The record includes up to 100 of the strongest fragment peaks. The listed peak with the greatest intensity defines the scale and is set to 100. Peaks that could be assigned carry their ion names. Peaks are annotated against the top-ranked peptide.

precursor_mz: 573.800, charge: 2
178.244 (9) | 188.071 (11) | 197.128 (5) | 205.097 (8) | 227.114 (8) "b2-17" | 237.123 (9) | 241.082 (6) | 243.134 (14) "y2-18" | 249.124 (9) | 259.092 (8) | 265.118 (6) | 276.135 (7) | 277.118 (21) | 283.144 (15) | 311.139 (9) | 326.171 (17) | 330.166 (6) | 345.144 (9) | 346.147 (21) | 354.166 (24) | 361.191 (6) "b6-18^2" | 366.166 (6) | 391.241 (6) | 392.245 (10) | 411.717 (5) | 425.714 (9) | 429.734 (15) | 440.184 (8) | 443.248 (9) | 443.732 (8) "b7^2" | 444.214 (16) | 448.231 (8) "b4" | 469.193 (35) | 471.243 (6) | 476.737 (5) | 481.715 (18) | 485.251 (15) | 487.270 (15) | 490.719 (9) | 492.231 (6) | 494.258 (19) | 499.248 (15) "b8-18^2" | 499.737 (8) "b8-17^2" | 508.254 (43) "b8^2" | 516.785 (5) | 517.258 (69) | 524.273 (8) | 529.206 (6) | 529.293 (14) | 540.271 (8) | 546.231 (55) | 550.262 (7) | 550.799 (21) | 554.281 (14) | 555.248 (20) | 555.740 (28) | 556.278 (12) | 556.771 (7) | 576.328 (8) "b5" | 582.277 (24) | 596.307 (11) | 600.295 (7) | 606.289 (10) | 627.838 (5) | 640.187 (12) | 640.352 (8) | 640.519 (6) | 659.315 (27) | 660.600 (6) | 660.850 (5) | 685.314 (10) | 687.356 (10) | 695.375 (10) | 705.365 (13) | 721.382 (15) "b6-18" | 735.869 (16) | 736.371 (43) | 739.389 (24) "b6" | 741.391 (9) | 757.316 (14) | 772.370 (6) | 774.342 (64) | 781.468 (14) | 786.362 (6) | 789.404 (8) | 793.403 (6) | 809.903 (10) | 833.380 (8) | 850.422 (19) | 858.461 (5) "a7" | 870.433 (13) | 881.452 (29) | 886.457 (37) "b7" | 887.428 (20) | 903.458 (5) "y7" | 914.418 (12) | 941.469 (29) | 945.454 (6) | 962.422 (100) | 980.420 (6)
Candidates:
  SRFGKYFEI, probability 0.90
Modified residues: none
Molecular formula: C55H79N13O14
Calculated mass: 1145.5869 Da
Share of listed intensity explained: 14%
Cleavages seen: 6 of 8
Measured neutral mass: 1145.585 Da
Residues the ladder does not order: S1-R2, F3-G4

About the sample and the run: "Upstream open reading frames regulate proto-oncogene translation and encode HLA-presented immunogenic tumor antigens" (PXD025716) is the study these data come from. Taxon: Homo sapiens. Recorded for this sample: material: CD34-enriched hematopoietic progenitor cells from mobilized blood; clinical group: benign (no hematological malignancy); extract: HLA class I peptides (W6/32 immunoaffinity); method: nano-LC-MS/MS, Orbitrap Fusion Lumos, CID, positive. The workflow contained no protease digestion step. Which fragmentation method? CID.